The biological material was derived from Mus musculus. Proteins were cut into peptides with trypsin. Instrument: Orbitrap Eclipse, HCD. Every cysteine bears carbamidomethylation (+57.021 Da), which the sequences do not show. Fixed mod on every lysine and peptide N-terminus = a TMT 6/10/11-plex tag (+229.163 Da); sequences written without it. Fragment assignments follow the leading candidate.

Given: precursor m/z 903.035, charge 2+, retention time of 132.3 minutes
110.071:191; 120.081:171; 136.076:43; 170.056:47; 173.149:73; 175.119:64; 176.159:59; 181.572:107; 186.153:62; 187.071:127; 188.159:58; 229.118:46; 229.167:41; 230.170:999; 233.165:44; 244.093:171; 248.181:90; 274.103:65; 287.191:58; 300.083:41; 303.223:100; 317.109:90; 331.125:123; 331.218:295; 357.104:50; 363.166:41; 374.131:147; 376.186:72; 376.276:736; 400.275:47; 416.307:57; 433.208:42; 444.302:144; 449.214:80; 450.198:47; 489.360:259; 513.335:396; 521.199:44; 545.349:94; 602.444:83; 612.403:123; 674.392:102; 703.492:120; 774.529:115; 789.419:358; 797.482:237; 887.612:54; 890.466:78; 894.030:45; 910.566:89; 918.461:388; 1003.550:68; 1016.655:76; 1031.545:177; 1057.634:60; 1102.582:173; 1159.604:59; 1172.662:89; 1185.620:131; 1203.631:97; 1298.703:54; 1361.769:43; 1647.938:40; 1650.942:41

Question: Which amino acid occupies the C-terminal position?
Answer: Lysine, K.

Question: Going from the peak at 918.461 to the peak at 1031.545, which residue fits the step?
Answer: The gap is 113.084, which matches leucine or isoleucine (L/I), residue mass 113.084.

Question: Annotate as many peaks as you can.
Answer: y1 at 376.276, y2 at 489.360, y3 at 602.444, y4 at 703.492, y5 at 774.529, y6 at 887.612, y7 at 1016.655, y10 at 1361.769, b1 at 331.218, b2 at 444.302, b3 at 545.349, b4 at 674.392, b5 at 789.419, b6 at 918.461, b7 at 1031.545, b8 at 1102.582, b9 at 1203.631, b9-H2O at 1185.620, b10-H2O at 1298.703, a1 at 303.223, a2 at 416.307, a6 at 890.466, a7 at 1003.550, prec-H2O²⁺ at 894.030, whole tag at 230.170

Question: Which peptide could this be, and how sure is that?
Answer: TLTEDEIATILK
Reliability: confident
Other possibilities: n/a

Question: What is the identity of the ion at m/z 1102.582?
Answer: At m/z 1102.582 the ion is b8, which denotes the first 8 residues (TLTEDEIA), charge 1+.

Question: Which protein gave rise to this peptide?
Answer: Serine/threonine-protein kinase 3 (Stk3, Q9JI10), residues 117 to 128.

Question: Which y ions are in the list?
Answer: y1, y2, y3, y4, y5, y6, y7 and y10.